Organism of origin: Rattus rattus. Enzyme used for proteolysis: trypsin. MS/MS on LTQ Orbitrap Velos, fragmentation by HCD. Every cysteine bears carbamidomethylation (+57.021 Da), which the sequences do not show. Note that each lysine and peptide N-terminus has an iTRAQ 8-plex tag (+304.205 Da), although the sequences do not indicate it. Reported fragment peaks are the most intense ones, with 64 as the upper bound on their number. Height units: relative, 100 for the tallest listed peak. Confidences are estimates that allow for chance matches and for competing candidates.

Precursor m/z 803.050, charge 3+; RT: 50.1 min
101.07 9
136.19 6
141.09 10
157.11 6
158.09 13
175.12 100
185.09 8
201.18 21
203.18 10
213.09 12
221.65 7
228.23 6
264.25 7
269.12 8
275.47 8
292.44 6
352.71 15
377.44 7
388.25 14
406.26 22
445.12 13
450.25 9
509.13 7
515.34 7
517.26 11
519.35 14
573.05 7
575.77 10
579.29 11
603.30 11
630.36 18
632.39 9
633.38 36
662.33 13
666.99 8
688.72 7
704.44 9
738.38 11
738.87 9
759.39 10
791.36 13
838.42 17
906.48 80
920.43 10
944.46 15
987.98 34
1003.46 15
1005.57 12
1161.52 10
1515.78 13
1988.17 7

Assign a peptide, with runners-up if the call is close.
1. TLNASDVLSAM[Oxidation]EEM[Oxidation]EFQR (prob. 0.99)

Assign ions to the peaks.
y1+ = 175.12, y3+ = 450.25, y4+ = 579.29, b1+ = 406.26, b2+ = 519.35, b3+ = 633.38, b4+ = 704.44, b6+ = 906.48, b7+ = 1005.57, y1-H2O+ = 157.11, y1-NH3+ = 158.09, y5-CH4SO+ = 662.33, imm(Q) = 101.07

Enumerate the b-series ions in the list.
b1, b2, b3, b4, b6 and b7.

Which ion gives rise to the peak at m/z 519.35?
The peak at m/z 519.35 comes from b2+, that is, the first 2 residues (TL), charge 1+.

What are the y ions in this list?
y1, y3 and y4.